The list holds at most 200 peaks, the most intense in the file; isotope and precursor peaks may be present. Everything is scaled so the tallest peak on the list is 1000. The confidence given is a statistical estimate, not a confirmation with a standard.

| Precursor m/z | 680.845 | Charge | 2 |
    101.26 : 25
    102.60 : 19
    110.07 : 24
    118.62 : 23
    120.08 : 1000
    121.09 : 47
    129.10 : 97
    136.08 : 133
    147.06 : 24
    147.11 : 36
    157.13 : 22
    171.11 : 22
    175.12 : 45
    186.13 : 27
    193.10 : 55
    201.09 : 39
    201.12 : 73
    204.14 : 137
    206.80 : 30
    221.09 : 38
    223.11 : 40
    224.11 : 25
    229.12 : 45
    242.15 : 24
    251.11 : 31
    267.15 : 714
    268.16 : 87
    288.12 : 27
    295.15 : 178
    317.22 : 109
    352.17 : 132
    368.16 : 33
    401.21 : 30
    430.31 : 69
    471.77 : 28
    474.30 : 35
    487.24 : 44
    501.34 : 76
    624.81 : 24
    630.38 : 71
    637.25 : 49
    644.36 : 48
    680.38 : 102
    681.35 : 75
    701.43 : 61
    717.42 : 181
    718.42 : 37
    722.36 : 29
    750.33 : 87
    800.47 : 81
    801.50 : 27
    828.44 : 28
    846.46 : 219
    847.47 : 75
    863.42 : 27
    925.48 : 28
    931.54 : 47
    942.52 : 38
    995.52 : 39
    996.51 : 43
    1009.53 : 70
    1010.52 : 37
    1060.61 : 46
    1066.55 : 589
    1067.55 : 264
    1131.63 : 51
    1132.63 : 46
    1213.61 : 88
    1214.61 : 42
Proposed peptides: {"FFGYESEALLGK": 0.99}
Molecular formula: C65H93N13O19
Calculated mass: 1359.6711 Da
Intensity explained: 75%
Bond coverage: 11 of 11
Protein: Sensory/regulatory protein RpfC (C3Y92_08115, A0A4P6HJY6)
Residues: 172-183
Neutral mass: 1359.675 Da
Annotation: 147.11 is y(1) | 204.14 is y(2) | 317.22 is y(3) | 430.31 is y(4) | 501.34 is y(5) | 630.38 is y(6) | 717.42 is y(7) | 846.46 is y(8) | 1009.53 is y(9) | 1066.55 is y(10) | 1213.61 is y(11) | 295.15 is b(2) | 352.17 is b(3) | 129.10 is y(1)-H2O | 828.44 is y(8)-H2O | 267.15 is a(2) | 171.11 is int(LG) | 193.10 is int(GY-CO) | 201.09 is int(EA) | 221.09 is int(GY) | 288.12 is int(SEA) | 368.16 is int(FGY) | 120.08 is immonium F | 136.08 is immonium Y | 121.09 is immonium F 13C | 268.16 is a(2) 13C | 718.42 is y(7) 13C | 847.47 is y(8) 13C | 1067.55 is y(10) 13C | 1214.61 is y(11) 13C

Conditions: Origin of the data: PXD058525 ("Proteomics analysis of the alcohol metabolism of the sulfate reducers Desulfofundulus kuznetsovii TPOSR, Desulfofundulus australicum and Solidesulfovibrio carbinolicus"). Recorded for this sample: material: cells; genotype: wild type; treatment: electron donor: methanol; dose: 20 mM; medium: sulfate basal medium with cobalt and vitamin B12; time: mid-exponential phase. The protein sample was treated with trypsin for digestion. The spectra come from Orbitrap Exploris 480, and fragmentation was by HCD.